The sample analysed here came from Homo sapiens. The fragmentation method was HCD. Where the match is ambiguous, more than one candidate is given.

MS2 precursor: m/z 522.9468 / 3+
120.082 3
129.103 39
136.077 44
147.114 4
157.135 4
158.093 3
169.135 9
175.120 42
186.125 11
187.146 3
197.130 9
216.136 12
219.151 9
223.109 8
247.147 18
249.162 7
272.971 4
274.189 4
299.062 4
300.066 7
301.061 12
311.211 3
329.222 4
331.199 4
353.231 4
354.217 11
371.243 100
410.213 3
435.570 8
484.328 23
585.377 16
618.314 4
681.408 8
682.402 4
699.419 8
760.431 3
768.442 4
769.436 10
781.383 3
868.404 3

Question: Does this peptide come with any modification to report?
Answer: None to report.

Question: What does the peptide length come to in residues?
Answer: The peptide is 14 residues long.

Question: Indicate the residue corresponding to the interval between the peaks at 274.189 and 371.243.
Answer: Observed difference: 97.054. Matching residue: proline (P). Residue mass: 97.053.

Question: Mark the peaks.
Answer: {"y1 +R": 175.120, "y2 +V": 274.189, "y3 +P": 371.243, "y3^2+": 186.125, "y4 +L": 484.328, "y5 +T": 585.377, "y6 +N": 699.419, "b2 +SK": 216.136, "b3 +L": 329.222, "b6 +SDS": 618.314, "b7 +Y": 781.383, "b8 +S": 868.404, "y1-NH3": 158.093, "y3-H2O": 353.231, "y3-NH3": 354.217, "y6-H2O": 681.408, "y7-H2O": 768.442, "b3-H2O": 311.211, "int(PV-CO)": 169.135, "int(PV)": 197.130, "Y immonium": 136.077}

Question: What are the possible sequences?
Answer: SKLSDSYSNTLPVR - 0.98